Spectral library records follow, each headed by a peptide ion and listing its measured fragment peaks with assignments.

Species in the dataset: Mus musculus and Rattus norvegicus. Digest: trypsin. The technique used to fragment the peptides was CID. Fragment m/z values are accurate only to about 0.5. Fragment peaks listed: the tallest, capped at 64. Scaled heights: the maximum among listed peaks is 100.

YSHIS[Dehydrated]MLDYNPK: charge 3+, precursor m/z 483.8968
* 183.1 2
* 201.1 2
* 229.0 4
* 244.2 4 (y2)
* 251.0 4 (b2)
* 261.1 2
* 271.7 2
* 285.6 3
* 297.0 6
* 310.0 2
* 313.2 5
* 314.2 3
* 318.7 5
* 326.9 6
* 337.2 15
* 351.2 8 (b6^2+)
* 358.2 7 (y3)
* 370.0 6
* 375.2 22 (y6^2+)
* 383.8 4
* 385.2 4
* 388.1 8 (b3)
* 393.7 21
* 407.5 8
* 408.2 3
* 429.1 3
* 440.9 5 (y7^2+)
* 445.2 3
* 451.1 5
* 456.0 4
* 457.0 3
* 501.2 12 (b4)
* 502.3 2 (b4 13C)
* 503.6 6
* 521.2 40 (y4)
* 522.1 6 (y4 13C)
* 538.3 4
* 542.1 2
* 546.3 2
* 559.0 2
* 560.2 2
* 569.4 3
* 570.2 10 (b5)
* 588.2 6
* 600.2 2
* 618.2 4
* 635.1 2
* 636.3 100 (y5)
* 637.3 11 (y5 13C)
* 638.4 2
* 643.8 8
* 651.2 13
* 652.4 2
* 683.4 5
* 684.2 2
* 701.2 44 (b6)
* 702.3 7 (b6 13C)
* 731.3 2
* 749.3 27 (y6)
* 750.3 5 (y6 13C)
* 814.4 5 (b7)
* 816.3 5
* 880.5 3 (y7)
* 949.5 6 (y8)
Posterior probability: 90%